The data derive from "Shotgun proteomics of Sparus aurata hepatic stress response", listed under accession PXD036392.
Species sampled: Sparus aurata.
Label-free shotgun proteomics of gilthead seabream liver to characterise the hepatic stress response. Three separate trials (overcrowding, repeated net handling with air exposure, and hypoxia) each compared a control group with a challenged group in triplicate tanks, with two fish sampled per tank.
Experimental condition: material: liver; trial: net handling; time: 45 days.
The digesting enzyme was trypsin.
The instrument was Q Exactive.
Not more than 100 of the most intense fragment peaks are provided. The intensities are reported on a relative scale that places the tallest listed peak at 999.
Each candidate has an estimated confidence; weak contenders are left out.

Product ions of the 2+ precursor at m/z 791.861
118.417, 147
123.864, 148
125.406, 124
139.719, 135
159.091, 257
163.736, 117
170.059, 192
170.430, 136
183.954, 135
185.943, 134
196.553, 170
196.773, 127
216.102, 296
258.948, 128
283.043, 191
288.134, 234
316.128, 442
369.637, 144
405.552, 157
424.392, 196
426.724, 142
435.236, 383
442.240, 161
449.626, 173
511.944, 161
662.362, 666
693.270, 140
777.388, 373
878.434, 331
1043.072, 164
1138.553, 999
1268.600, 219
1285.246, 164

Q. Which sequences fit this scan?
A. WEEPYTDGVAPYR - near certain

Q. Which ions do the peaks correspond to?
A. 159.091 is imm(W); 288.134 is a2; 316.128 is b2; 435.236 is y3; 662.362 is y6; 777.388 is y7; 878.434 is y8; 1138.553 is y10

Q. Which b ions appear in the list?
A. b2.

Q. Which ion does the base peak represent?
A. Ion y10 is the peak at m/z 1138.553: the last 10 residues (PYTDGVAPYR), charge 1+.

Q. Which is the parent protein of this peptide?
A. protein-glutamine gamma-glutamyltransferase (tgm2l, A0A671VEC6), residues 302 to 314.

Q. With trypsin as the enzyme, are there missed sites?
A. No.